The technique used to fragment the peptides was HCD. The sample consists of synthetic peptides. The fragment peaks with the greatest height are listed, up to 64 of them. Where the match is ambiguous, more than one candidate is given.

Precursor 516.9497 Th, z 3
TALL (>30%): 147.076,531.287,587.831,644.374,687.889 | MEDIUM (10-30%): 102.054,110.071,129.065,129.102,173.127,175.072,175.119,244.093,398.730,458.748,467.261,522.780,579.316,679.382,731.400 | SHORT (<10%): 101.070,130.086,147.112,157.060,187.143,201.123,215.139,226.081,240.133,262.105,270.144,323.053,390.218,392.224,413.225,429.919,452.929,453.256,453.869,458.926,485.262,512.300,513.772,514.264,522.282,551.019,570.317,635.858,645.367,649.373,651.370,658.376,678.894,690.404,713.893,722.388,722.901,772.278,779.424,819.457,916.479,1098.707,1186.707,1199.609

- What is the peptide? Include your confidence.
  SSSLLQHQRVHTR, firm

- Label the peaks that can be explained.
  175.119 is y1 +R | 413.225 is y3 +HT | 398.730 is y6 2+ +QRV | 467.261 is y7 2+ +H | 531.287 is y8 2+ +Q | 587.831 is y9 2+ +L | 644.374 is y10 2+ +L | 429.919 is y10 3+ | 687.889 is y11 2+ +S | 458.926 is y11 3+ | 731.400 is y12 2+ +S | 175.072 is b2 +SS | 262.105 is b3 +S | 651.370 is y5-NH3 | 779.424 is y6-NH3 | 390.218 is y6-NH3 2+ | 916.479 is y7-NH3 | 458.748 is y7-NH3 2+ | 522.282 is y8-H2O 2+ | 522.780 is y8-NH3 2+ | 579.316 is y9-NH3 2+ | 635.858 is y10-NH3 2+ | 679.382 is y11-NH3 2+ | 157.060 is b2-H2O | 244.093 is b3-H2O | 147.076 is a2 | 173.127 is internal SL-CO | 201.123 is internal SL | 101.070 is immonium Q | 110.071 is immonium H